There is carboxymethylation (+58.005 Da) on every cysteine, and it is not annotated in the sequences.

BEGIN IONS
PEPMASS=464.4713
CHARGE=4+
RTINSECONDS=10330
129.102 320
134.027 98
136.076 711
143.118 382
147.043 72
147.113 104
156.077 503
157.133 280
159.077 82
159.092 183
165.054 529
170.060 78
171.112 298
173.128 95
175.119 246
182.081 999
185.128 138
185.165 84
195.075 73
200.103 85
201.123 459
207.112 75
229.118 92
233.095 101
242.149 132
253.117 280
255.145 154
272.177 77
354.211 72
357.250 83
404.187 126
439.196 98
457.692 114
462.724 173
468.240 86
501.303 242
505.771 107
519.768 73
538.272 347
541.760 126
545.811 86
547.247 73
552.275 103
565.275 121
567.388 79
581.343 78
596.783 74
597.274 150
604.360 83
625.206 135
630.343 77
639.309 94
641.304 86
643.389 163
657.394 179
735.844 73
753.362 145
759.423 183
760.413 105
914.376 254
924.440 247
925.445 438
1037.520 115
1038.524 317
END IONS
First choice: TPWDETDHIDKINDR - 0.90
Modifications: none; Formula: C79H119N23O29; Calculated monoisotopic mass: 1853.8544 Da; Precursor error: +0.9 ppm; Intensity explained: 9%; Observed mass: 1853.856 Da; Residues whose order the peaks leave open: T1-W3, D4-D7, H8-I12, N13-D14
Fragment assignments:
ion	m/z
a2+	171.11
y1+	175.12
immonium W	159.09
y3+	404.19
y8++	505.77
y12++	735.84
Likely also present: KTTGLVGLAVCNTPHER (4+, m/z 464.24): b5+ 501.30, y4+ 538.27, b7+ 657.39, y6+ 753.36, y7+ 914.38

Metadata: Species in the dataset: Callithrix jacchus and Mus musculus. Conditions of this sample: health: normal; time: adult; extract: postsynaptic density fraction. The proteins underwent trypsin digestion. Instrument = Q Exactive HF-X; fragmentation = HCD.